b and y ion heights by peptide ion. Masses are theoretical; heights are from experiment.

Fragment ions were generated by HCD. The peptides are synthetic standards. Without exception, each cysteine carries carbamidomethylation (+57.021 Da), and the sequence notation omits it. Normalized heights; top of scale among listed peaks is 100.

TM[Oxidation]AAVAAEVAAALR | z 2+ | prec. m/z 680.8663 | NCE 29
(175.119,6) [y1]
(249.090,78) [b2]
(288.203,5) [y2]
(320.127,79) [b3]
(359.240,8) [y3]
(391.165,93) [b4]
(430.277,12) [y4]
(490.233,32) [b5]
(501.314,17) [y5]
(561.270,10) [b6]
(600.383,16) [y6]
(630.342,1) [y13^2]
(632.307,4) [b7]
(729.425,23) [y7]
(761.350,3) [b8]
(800.462,47) [y8]
(860.418,2) [b9]
(871.500,100) [y9]
(970.568,51) [y10]
(1041.605,26) [y11]
(1112.642,49) [y12]

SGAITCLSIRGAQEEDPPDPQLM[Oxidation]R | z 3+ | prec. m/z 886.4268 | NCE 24
(145.061,2) [b2]
(175.119,2) [y1]
(216.098,18) [b3]
(322.154,2) [y2]
(329.182,10) [b4]
(330.679,2) [y5^2]
(430.230,7) [b5]
(435.238,2) [y3]
(436.718,3) [y7^2]
(485.245,100) [y8^2]
(542.758,5) [y9^2]
(558.795,1) [b11^2]
(590.260,5) [b6]
(594.314,2) [b12^2]
(658.343,5) [b13^2]
(660.350,30) [y5]
(703.344,5) [b7]
(722.864,6) [b14^2]
(735.830,2) [y12^2]
(775.377,2) [y6]
(787.386,5) [b15^2]
(790.376,2) [b8]
(844.899,14) [b16^2]
(872.429,17) [y7]
(877.910,6) [y15^2]
(893.425,3) [b17^2]
(934.452,4) [y16^2]
(969.482,55) [y8]
(977.968,12) [y17^2]
(1034.510,8) [y18^2]
(1059.562,6) [b10]
(1084.509,9) [y9]
(1114.525,12) [y19^2]
(1116.583,2) [b11]
(1165.049,29) [y20^2]
(1187.620,7) [b12]
(1213.552,3) [y10]
(1221.591,3) [y21^2]
(1315.679,3) [b13]
(1342.594,3) [y11]
(1444.721,1) [b14]
(1573.764,3) [b15]
(1688.791,17) [b16]

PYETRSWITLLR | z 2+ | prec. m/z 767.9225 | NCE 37
(175.119,100) [y1]
(261.123,34) [b2]
(288.203,10) [y2]
(390.166,19) [b3]
(401.287,9) [y3]
(460.717,10) [b7^2]
(491.214,5) [b4]
(502.335,16) [y4]
(517.259,6) [b8^2]
(522.819,6) [y8^2]
(567.783,13) [b9^2]
(573.343,84) [y9^2]
(615.419,14) [y5]
(624.325,4) [b10^2]
(637.864,7) [y10^2]
(647.315,13) [b5]
(680.867,1) [b11^2]
(719.396,8) [y11^2]
(734.347,5) [b6]
(801.498,20) [y6]
(888.530,47) [y7]
(920.426,14) [b7]
(1033.510,14) [b8]
(1134.558,17) [b9]
(1247.642,18) [b10]
(1360.726,12) [b11]

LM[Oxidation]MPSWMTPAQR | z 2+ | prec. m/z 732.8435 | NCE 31
(175.119,8) [y1]
(261.127,61) [b2]
(303.178,1) [y2]
(392.167,10) [b3]
(471.267,24) [y4]
(537.263,14) [y9^2]
(572.315,18) [y5]
(602.784,9) [y10^2]
(676.301,1) [y11^2]
(703.356,23) [y6]
(762.331,2) [b6]
(889.435,13) [y7]
(976.467,16) [y8]
(1073.520,100) [y9]
(1204.560,36) [y10]

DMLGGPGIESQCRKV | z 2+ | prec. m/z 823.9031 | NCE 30
(246.181,4) [y2]
(247.075,57) [b2]
(360.159,11) [b3]
(402.282,8) [y3]
(417.180,5) [b4]
(453.727,1) [y7^2]
(474.202,9) [b5]
(510.269,3) [y8^2]
(538.779,3) [y9^2]
(562.313,14) [y4]
(587.306,100) [y10^2]
(615.817,62) [y11^2]
(628.276,7) [b7]
(644.327,82) [y12^2]
(690.372,10) [y5]
(700.869,61) [y13^2]
(741.360,5) [b8]
(765.364,4) [b14^2]
(766.390,32) [y14^2]
(777.404,44) [y6]
(870.403,3) [b9]
(906.446,62) [y7]
(1019.530,10) [y8]
(1076.552,15) [y9]
(1173.604,40) [y10]
(1230.626,19) [y11]
(1287.647,44) [y12]
(1400.731,4) [y13]

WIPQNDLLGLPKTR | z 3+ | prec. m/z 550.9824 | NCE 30
(175.119,3) [y1]
(251.161,10) [y4^2]
(276.167,2) [y2]
(300.171,11) [b2]
(336.214,2) [y6^2]
(392.756,1) [y7^2]
(404.262,1) [y3]
(449.298,1) [y8^2]
(501.314,33) [y4]
(563.833,7) [y10^2]
(614.398,3) [y5]
(627.862,8) [y11^2]
(671.420,25) [y6]
(676.388,100) [y12^2]
(732.930,2) [y13^2]
(784.504,11) [y7]
(897.588,5) [y8]
(1012.615,3) [y9]
(1126.658,10) [y10]

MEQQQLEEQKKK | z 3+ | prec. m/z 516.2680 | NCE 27
(147.113,7) [y1]
(261.090,30) [b2]
(275.208,2) [y2]
(330.706,2) [y5^2]
(389.149,5) [b3]
(395.227,2) [y6^2]
(451.769,5) [y7^2]
(515.798,7) [y8^2]
(517.208,2) [b4]
(531.361,1) [y4]
(579.828,13) [y9^2]
(643.857,69) [y10^2]
(645.266,3) [b5]
(660.404,5) [y5]
(708.378,100) [y11^2]
(789.446,7) [y6]
(902.531,2) [y7]
(1030.589,2) [y8]

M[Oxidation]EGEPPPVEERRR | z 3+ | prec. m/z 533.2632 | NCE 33
(175.119,11) [y1]
(244.164,22) [y3^2]
(277.085,15) [b2]
(308.686,2) [y4^2]
(334.107,8) [b3]
(463.149,4) [b4]
(471.267,5) [y7^2]
(487.321,1) [y3]
(519.794,18) [y8^2]
(568.320,100) [y9^2]
(632.841,6) [y10^2]
(661.352,35) [y11^2]
(725.873,9) [y12^2]

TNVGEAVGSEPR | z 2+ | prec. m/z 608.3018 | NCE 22
(216.098,91) [b2]
(272.172,26) [y2]
(315.166,49) [b3]
(372.188,9) [b4]
(401.214,9) [y3]
(488.246,14) [y4]
(500.757,23) [y10^2]
(501.230,20) [b5]
(545.268,100) [y5]
(557.778,6) [y11^2]
(572.267,20) [b6]
(644.336,43) [y6]
(671.336,23) [b7]
(715.373,46) [y7]
(728.357,3) [b8]
(844.416,14) [y8]
(901.437,86) [y9]
(944.432,6) [b10]
(1000.506,34) [y10]

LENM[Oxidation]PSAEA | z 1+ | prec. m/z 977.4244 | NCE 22
(290.135,1) [y3]
(357.177,9) [b3]
(474.219,100) [y5]
(504.212,64) [b4]
(601.265,5) [b5]
(621.255,12) [y6]
(688.297,11) [b6]
(735.298,28) [y7]
(759.334,42) [b7]
(864.340,2) [y8]
(888.377,81) [b8]